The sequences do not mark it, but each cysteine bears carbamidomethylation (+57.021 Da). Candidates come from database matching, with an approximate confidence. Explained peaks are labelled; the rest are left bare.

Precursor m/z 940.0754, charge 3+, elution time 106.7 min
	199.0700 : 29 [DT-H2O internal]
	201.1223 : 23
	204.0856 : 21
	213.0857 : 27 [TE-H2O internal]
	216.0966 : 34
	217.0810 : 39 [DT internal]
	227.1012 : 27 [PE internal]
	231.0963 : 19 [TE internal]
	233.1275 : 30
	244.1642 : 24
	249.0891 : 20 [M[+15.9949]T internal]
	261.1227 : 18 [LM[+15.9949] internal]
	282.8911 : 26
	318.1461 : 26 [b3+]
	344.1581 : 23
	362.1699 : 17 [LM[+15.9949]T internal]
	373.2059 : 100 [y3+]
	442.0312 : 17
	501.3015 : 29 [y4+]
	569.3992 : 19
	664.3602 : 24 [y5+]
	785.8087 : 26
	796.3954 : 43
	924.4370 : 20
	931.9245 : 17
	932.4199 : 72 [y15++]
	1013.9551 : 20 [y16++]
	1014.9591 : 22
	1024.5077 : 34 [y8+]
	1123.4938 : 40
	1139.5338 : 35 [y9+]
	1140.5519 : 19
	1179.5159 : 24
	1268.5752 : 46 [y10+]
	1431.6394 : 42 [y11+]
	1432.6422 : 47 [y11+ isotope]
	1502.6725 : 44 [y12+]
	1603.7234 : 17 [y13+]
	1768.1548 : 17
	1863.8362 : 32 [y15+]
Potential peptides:
#1 GLM[+15.9949]TEEDYPYTAYEDTCVYKPEK - firm
Modifications: oxidation on M3; Molecular formula: C124H180N26O45S2; Theoretical neutral mass: 2817.2037 Da; Error: +0.2 ppm; Share of listed intensity explained: 63%; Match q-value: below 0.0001; Protein: Pro-cathepsin H (CTSH, A0A671XI91); Location: 196-218; Protein's organism: Sparus aurata; Observed mass: 2817.204 Da

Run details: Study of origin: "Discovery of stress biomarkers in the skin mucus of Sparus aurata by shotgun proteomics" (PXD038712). The sample is from Sparus aurata. Experimental condition: material: skin mucus; treatment: hypoxia. Protease: trypsin. Mass spectrometer used: Q Exactive.